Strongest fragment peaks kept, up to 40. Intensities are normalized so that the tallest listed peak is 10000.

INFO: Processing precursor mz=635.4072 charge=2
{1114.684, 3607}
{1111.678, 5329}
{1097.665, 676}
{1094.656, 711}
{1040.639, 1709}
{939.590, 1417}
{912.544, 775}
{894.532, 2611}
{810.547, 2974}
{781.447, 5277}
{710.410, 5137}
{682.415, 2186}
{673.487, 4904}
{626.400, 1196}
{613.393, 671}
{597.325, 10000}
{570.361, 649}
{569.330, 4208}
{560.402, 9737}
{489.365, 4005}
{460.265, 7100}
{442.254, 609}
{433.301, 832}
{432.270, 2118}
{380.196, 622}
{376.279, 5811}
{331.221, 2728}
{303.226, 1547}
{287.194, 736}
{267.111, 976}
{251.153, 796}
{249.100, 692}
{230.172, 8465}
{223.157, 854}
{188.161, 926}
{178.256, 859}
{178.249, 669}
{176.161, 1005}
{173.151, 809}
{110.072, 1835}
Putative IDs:
1) [TMT6plex]-TEHIALK[TMT6plex] | firm, 99%
Mods: a TMT 6/10/11-plex tag on the N-terminus and a TMT 6/10/11-plex tag on K7; Mass error: +11.0 ppm; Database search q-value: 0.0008
Peaks accounted for:
110.072: imm H
223.157: int(HI-28)
230.172: intact tag
249.100: int(EH-18)
251.153: int(HI)
267.111: int(EH)
303.226: a1
331.221: b1
376.279: y1
380.196: int(EHI)
432.270: a2
442.254: b2-18
460.265: b2
489.365: y2
560.402: y3
569.330: a3
597.325: b3
626.400: p-18(2+)
673.487: y4
682.415: a4
710.410: b4
781.447: b5
810.547: y5
894.532: b6
939.590: y6

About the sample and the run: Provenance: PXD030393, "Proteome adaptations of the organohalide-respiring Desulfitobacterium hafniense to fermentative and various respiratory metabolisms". In terms of species, the sample is from Desulfitobacterium hafniense DCB-2. Recorded for this sample: strain: DCB-2; material: cells; extract: OFF-Gel peptide fraction; fraction: 09. Protein cleavage by trypsin. The instrument in this experiment was Orbitrap Fusion Lumos; ions were fragmented by HCD.